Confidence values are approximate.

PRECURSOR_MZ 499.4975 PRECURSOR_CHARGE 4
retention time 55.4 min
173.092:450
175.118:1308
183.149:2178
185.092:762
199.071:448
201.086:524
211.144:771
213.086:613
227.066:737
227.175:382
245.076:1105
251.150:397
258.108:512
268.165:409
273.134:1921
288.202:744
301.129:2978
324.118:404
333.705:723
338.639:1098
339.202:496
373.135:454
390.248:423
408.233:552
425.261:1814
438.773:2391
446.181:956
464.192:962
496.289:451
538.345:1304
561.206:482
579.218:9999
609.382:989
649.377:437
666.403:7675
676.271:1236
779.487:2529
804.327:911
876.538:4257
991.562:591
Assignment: HYYDPAGAEDPLGAIHLR, probability 99%
Modifications: none
Chemical formula: C90H131N25O27
Monoisotopic mass: 1993.9646 Da
Mass error: -1.9 ppm
Intensity explained: 98%
Bond coverage: 14 of 17
Species: Homo sapiens
Neutral mass: 1993.961 Da
Peak assignments: 173.092: int. AE-CO, 175.118: y1, 183.149: int. PL-CO, 185.092: int. DP-CO, 201.086: int. AE, 211.144: int. PL, 213.086: int. DP, 227.066: int. ED-H2O, 245.076: int. ED, 251.150: int. IH, 258.108: int. GAE, 268.165: int. PLG, 273.134: a2, 288.202: y2, 301.129: b2, 333.705: y6 2+, 338.639: b5 2+, 339.202: int. PLGA, 373.135: int. GAED, 390.248: y7 2+, 408.233: y3-NH3, 425.261: y3, 438.773: y8 2+, 446.181: b3-H2O, 464.192: b3, 496.289: y9 2+, 538.345: y4, 561.206: b4-H2O, 579.218: b4, 609.382: y5, 649.377: y6-NH3, 666.403: y6, 676.271: b5, 779.487: y7, 804.327: b7, 876.538: y8, 991.562: y9

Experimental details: Biological source: Homo sapiens. The sample: clinical group: rheumatoid arthritis; material: CD14+ monocytes; treatment: tocilizumab; time: 4 months; method: LC-MS/MS Q Exactive. Fragmentation = HCD.